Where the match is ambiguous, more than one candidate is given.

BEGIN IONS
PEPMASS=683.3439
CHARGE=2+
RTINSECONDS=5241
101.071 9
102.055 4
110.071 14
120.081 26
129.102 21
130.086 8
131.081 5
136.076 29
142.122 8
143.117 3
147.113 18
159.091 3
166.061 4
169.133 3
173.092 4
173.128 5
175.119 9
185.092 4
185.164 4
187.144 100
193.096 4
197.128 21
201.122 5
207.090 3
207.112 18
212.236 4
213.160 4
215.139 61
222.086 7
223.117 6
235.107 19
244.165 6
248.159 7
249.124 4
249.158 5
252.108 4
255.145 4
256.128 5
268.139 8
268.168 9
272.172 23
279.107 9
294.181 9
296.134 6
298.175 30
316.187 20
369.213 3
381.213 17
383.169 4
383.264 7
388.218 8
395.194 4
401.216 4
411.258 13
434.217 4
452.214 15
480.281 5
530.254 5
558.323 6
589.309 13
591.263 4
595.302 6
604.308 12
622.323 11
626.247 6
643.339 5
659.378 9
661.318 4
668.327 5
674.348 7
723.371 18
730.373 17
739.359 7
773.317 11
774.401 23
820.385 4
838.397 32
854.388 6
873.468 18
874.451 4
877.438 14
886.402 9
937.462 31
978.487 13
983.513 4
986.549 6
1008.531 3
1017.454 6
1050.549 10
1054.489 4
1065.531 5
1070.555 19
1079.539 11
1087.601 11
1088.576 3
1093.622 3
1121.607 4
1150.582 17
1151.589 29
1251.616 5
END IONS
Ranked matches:
1) [+57.0215]-THSDQFLVSFK 55%
2) TH[+57.0215]SDQFLVSFK 30%
Protein: ATP synthase F(1) complex subunit gamma, mitochondrial (Atp5f1c, Q91VR2)
Residues: 144-154
Assignments for the leading candidate:
101.07	Q immonium
110.07	H immonium
120.08	F immonium
129.10	y1-H2O
130.09	y1-NH3
131.08	a1
147.11	y1
268.14	a2
294.18	y2
296.13	b2
381.21	y3
383.17	b3
480.28	y4
595.30	y10-H2O^2
604.31	y10^2
626.25	b5
674.35	prec-H2O^2
773.32	b6
886.40	b7
983.51	y8
1054.49	b9-H2O
1070.56	y9

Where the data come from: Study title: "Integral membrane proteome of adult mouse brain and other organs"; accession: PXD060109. The biological source of the sample is Mus musculus. The proteins underwent trypsin digestion.